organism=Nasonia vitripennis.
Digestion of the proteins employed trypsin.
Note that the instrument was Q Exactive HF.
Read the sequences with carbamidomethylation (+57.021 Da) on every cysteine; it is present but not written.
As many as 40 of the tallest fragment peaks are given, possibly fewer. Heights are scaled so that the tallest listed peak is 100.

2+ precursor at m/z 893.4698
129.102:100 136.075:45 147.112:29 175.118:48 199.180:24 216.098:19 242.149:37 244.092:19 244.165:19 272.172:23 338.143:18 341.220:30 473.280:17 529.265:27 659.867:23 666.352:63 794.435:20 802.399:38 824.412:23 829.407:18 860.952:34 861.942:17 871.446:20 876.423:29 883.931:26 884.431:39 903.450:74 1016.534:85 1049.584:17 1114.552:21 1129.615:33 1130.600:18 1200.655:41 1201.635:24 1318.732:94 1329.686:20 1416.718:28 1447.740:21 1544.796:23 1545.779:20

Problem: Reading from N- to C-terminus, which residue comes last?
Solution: The residue is arginine (R).

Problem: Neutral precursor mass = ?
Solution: 1784.925 Da, calculated as (m/z − 1.00728) × 2.

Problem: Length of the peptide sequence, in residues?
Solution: Residues: 16.

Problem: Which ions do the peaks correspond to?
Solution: y1 +R = 175.118, y4 +GQL = 473.280, y7 +AEE = 802.399, y8 +T = 903.450, y9 +L = 1016.534, y10 +I = 1129.615, y11 +A = 1200.655, y12 +E = 1329.686, y13 +S = 1416.718, y14 +Q = 1544.796, b2 +LQ = 242.149

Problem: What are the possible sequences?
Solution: {"LQQSEAILTAEEGQLR": 0.99}